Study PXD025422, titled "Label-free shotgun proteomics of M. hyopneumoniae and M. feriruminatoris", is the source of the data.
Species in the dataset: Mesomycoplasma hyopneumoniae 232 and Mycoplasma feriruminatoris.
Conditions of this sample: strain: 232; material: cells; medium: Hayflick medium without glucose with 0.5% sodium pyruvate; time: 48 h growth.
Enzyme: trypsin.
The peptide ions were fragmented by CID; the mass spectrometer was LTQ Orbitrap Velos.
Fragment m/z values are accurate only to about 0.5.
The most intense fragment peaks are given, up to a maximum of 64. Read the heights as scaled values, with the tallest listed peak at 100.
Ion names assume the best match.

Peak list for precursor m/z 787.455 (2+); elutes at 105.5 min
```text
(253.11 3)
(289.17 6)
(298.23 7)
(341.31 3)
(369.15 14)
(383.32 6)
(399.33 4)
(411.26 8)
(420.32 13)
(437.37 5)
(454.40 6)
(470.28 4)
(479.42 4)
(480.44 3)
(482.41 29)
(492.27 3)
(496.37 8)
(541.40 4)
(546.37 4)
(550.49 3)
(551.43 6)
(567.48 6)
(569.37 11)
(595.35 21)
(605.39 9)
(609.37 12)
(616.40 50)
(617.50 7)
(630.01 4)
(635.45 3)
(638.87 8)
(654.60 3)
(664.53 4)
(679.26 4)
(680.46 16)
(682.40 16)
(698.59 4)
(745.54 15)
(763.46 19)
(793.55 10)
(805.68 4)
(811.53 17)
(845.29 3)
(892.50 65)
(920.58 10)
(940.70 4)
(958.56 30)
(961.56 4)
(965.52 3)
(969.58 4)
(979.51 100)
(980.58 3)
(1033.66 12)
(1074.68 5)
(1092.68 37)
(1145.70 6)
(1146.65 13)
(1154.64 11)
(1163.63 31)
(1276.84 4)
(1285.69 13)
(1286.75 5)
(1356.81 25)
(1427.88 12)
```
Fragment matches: {"289.17": "y3", "298.23": "b3", "383.32": "a4", "411.26": "b4", "420.32": "y4", "454.40": "a5", "482.41": "b5", "567.48": "a6", "595.35": "b6", "616.40": "y6", "617.50": "y6 13C", "638.87": "y12++", "664.53": "b7-H2O", "682.40": "b7", "763.46": "y7", "793.55": "b8-H2O", "811.53": "b8", "892.50": "y8", "940.70": "b9-H2O", "958.56": "b9", "961.56": "y9-H2O", "979.51": "y9", "980.58": "y9 13C", "1074.68": "y10-H2O", "1092.68": "y10", "1145.70": "y11-H2O", "1146.65": "y11-NH3", "1154.64": "b11", "1163.63": "y11", "1276.84": "y12", "1285.69": "b12", "1286.75": "b12 13C", "1356.81": "b13", "1427.88": "b14"}
Hits:
1. AILIALSEFPVMAAK (0.99)
Elemental formula: C74H124N16O19S | Calculated monoisotopic mass: 1572.8949 Da | Share of listed intensity explained: 76% | Organism: Mesomycoplasma hyopneumoniae | Stretches of unproven order: A1-L3, P10-V11